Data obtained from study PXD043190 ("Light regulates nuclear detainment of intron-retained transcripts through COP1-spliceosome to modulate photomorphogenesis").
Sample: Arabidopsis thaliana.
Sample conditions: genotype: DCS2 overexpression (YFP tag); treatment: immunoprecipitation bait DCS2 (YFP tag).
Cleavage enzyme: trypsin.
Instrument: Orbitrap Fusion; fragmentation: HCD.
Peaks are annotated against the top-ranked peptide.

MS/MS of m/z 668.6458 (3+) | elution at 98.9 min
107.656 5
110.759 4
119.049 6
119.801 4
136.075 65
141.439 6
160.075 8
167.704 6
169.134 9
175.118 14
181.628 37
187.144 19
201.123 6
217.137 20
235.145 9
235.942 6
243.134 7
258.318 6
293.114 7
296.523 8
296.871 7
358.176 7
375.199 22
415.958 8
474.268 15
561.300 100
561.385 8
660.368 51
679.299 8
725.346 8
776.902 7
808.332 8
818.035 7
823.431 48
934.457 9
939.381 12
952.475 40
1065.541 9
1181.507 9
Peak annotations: 136.08: imm(Y) | 175.12: y1 | 217.14: a2 | 243.13: IE internal | 293.11: EY internal | 358.18: y3-NH3 | 375.20: y3 | 474.27: y4 | 561.30: y5 | 660.37: y6 | 823.43: y7 | 934.46: y8-H2O | 939.38: b8 | 952.48: y8 | 1181.51: b10
Peptide call: IMEEADSYIEYVSVAER, 99%
Elemental formula: C87H134N20O32S; Calculated monoisotopic mass: 2002.9194 Da; Error: -1.9 ppm; Share of listed intensity explained: 67%; Bond coverage: 8 of 16; Precursor neutral mass: 2002.916 Da; Termini: one end was not made by the enzyme; Residues whose order the peaks leave open: I1-Y8, A15-E16